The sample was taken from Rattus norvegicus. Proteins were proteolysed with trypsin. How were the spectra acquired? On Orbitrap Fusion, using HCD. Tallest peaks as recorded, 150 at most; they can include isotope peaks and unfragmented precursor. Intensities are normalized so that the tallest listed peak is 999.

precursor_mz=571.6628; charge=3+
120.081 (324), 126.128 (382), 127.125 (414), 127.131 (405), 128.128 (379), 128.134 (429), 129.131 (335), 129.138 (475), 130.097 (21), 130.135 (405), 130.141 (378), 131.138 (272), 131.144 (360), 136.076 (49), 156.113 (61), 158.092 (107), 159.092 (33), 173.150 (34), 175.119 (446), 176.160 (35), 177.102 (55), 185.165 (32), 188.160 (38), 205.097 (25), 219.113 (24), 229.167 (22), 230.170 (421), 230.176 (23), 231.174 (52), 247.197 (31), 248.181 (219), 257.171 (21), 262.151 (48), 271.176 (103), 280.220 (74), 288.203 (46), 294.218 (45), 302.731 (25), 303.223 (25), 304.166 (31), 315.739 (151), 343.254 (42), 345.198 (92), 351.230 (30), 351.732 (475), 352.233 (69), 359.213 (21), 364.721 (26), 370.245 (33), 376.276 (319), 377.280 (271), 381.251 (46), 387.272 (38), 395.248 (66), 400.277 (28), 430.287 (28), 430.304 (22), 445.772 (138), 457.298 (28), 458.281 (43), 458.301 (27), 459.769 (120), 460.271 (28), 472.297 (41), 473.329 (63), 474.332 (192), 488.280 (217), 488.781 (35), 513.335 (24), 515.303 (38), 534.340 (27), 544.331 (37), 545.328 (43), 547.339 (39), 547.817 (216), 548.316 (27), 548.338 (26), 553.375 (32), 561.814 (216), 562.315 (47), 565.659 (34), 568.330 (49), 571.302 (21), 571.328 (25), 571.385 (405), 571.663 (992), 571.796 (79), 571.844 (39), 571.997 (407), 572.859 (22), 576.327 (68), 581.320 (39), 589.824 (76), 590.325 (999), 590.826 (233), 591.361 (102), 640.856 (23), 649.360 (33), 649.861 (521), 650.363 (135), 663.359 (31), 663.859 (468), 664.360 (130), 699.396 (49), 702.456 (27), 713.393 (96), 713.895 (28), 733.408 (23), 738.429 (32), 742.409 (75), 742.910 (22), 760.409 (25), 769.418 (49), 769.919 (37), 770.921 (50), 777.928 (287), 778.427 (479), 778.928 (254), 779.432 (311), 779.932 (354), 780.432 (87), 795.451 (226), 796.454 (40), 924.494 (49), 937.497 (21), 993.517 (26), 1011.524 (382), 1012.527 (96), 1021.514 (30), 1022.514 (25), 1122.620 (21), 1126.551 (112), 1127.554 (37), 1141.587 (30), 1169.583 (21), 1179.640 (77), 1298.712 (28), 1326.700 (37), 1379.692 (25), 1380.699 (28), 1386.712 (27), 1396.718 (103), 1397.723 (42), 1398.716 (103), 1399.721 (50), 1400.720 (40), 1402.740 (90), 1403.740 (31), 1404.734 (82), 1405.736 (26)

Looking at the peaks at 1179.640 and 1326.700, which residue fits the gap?
That is a gap of 147.060, so it matches phenylalanine (F) (residue mass 147.068).

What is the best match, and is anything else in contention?
(tmt)-K(tmt)DSEGFGFVLR (high)

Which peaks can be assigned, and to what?
120.081 immonium F | 126.128 tag reporter | 127.125 tag reporter | 127.131 tag reporter | 128.128 tag reporter | 128.134 tag reporter | 129.131 tag reporter | 129.138 tag reporter | 130.135 tag reporter | 130.141 tag reporter | 131.138 tag reporter | 131.144 tag reporter | 158.092 y1-17 | 175.119 y1 | 177.102 int GF-28 | 205.097 int GF | 230.170 whole tag | 231.174 whole tag+i | 271.176 y2-17 | 288.203 y2 | 294.218 b1(2+) | 304.166 int GFV | 351.732 b2(2+) | 352.233 b2(2+)+i | 370.245 y3-17 | 387.272 y3 | 395.248 b3(2+) | 459.769 b4(2+) | 460.271 b4(2+)+i | 488.280 b5(2+) | 488.781 b5(2+)+i | 534.340 y4 | 561.814 b6(2+) | 562.315 b6(2+)+i | 565.659 precursor-18(3+) | 571.663 precursor(3+) | 571.997 precursor(3+)+i | 581.320 b7-18(2+) | 590.325 b7(2+) | 590.826 b7(2+)+i | 591.361 y5 | 663.859 b8(2+) | 664.360 b8(2+)+i | 702.456 b2 | 713.393 b9(2+) | 713.895 b9(2+)+i | 738.429 y6 | 778.427 y7-17 | 779.432 y7-17+i | 780.432 y7-17+2i | 795.451 y7 | 796.454 y7+i | 924.494 y8 | 993.517 y9-18 | 1011.524 y9 | 1012.527 y9+i | 1122.620 b6 | 1126.551 y10 | 1127.554 y10+i | 1179.640 b7 | 1298.712 a8 | 1326.700 b8

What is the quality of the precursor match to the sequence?
From the calculated m/z, 571.6627, an error of +0.2 ppm follows.

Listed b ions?
b1, b2, b3, b4, b5, b6, b7, b8 and b9.

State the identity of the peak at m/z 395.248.
The peak at m/z 395.248 comes from b3(2+), that is, the first 3 residues (KDS), charge 2+.